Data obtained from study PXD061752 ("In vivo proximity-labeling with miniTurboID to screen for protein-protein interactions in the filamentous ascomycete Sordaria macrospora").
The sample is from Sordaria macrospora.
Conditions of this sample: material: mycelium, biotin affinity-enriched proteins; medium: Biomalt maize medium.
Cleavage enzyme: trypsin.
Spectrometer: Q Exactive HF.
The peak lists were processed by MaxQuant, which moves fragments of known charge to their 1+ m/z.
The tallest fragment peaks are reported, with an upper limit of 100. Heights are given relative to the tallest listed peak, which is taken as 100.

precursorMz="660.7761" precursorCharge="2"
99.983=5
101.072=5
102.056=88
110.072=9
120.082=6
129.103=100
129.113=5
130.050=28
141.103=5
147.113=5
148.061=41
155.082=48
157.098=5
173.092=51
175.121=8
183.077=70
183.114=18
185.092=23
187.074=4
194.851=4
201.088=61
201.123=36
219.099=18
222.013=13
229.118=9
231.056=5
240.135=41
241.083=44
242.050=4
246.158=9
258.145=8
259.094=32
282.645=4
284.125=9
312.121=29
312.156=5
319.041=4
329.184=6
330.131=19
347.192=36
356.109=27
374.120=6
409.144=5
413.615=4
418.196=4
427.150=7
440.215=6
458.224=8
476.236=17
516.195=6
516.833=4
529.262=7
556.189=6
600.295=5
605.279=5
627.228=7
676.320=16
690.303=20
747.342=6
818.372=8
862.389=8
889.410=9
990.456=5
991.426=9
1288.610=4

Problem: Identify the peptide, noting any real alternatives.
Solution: EAEEDAAEEKAE
Chance of being right: 99%

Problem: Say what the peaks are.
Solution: 102.056: a(1) | 130.050: y(1)-18 | 148.061: y(1) | 173.092: a(2) | 183.077: b(2)-18 | 187.074: int. DA | 201.088: b(2) | 219.099: y(2) | 240.135: int. EK-18 | 241.083: int. EE-18 | 258.145: int. EK | 259.094: int. EE | 312.121: b(3)-18 | 329.184: y(3)-18 | 330.131: b(3) | 347.192: y(3) | 356.109: int. EED-18 | 374.120: int. EED | 458.224: y(4)-18 | 476.236: y(4) | 556.189: b(5)-18 | 605.279: y(5) | 627.228: b(6)-18 | 676.320: y(6) | 862.389: y(8) | 991.426: y(9)